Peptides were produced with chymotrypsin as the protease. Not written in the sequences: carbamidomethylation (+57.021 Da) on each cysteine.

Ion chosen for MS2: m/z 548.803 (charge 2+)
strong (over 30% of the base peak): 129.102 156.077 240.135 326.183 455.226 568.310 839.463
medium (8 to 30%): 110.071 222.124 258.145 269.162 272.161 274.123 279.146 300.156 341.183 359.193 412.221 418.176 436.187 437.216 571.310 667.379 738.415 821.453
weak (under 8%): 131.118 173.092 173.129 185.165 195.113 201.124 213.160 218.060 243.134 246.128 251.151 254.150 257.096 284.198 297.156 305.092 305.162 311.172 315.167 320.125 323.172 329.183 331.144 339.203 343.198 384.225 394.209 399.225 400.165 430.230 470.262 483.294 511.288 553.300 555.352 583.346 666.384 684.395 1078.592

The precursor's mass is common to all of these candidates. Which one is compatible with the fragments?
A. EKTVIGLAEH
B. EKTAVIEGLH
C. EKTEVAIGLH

EKTAVIEGLH (B). b and y ions matched in the spectrum: 5 for A, 11 for B and 7 for C.

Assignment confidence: 99%
What each peak is: H immonium at 110.071, y1 at 156.077, int(TA) at 173.092, int(VI-CO) at 185.165, int(VI) at 213.160, b2-H2O at 240.135, int(IE) at 243.134, y2-H2O at 251.151, int(TAV-H2O) at 254.150, b2 at 258.145, y2 at 269.162, int(TAV) at 272.161, int(AVI) at 284.198, int(IEG) at 300.156, y3 at 326.183, b3-H2O at 341.183, b3 at 359.193, int(VIEG) at 399.225, b4-H2O at 412.221, b4 at 430.230, y4-H2O at 437.216, y4 at 455.226, b5-H2O at 511.288, y5 at 568.310, y6 at 667.379, y7 at 738.415, y8-H2O at 821.453, y8 at 839.463